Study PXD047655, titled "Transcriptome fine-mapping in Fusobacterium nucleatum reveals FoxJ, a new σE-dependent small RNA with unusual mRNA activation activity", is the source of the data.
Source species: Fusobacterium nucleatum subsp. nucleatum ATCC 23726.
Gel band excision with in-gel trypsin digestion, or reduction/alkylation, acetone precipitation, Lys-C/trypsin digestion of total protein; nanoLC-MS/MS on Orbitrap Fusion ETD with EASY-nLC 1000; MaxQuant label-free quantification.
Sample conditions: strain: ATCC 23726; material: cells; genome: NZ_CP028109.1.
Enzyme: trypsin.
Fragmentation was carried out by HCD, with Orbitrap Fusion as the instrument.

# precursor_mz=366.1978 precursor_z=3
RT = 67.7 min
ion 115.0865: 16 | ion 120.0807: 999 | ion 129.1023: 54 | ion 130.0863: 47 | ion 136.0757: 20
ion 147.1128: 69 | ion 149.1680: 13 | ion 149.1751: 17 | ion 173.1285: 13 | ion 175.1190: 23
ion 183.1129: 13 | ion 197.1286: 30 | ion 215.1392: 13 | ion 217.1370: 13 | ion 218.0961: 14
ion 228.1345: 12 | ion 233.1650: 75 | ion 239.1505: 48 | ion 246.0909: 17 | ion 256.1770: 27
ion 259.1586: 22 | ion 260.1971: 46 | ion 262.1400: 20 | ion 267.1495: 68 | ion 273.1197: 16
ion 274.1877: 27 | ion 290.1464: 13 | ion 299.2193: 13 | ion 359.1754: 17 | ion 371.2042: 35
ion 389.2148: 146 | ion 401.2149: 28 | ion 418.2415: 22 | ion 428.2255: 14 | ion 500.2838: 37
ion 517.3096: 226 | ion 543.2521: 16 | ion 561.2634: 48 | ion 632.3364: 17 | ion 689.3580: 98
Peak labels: immonium F 120.08; y4 517.31; y6 689.36; y1 147.11; a2 267.15; y1-H2O 129.10; y1-NH3 130.09; y4-NH3 500.28; DVR internal 371.20; y3-NH3 401.21; VR internal 256.18; y4(2+) 259.16; y3 418.24; y2 262.14; y5 632.34; GDVR internal 428.23
Candidate: FFIGDVRDK (prob. 99%)
Molecular formula: C51H77N13O14
Share of listed intensity explained: 72%
Bond coverage: 6 of 8
Protein's organism: Fusobacterium nucleatum